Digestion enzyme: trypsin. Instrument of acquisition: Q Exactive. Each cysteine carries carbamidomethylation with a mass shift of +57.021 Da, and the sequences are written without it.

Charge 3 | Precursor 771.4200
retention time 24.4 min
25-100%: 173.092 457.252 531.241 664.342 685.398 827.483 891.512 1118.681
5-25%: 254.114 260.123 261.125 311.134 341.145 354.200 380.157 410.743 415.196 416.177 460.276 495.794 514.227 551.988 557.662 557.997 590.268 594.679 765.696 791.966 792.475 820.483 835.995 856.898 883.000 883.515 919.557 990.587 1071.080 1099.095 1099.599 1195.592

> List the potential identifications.
RKGDLHLVAKPPAAGAAQPSSSGP
Conf.: confident

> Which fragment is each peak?
891.512 (b18 2+), 173.092 (y2), 531.241 (y6), 1118.681 (b10), 827.483 (b17 2+), 457.252 (b4), 990.587 (b9), 1099.599 (b23 2+ isotope), 919.557 (b8), 791.966 (b16 2+), 883.000 (b18-NH3 2+), 820.483 (b7), 460.276 (b8 2+), 495.794 (b9 2+), 410.743 (b7 2+), 1099.095 (b23 2+), 260.123 (y3), 354.200 (b6 2+), 416.177 (y5-H2O)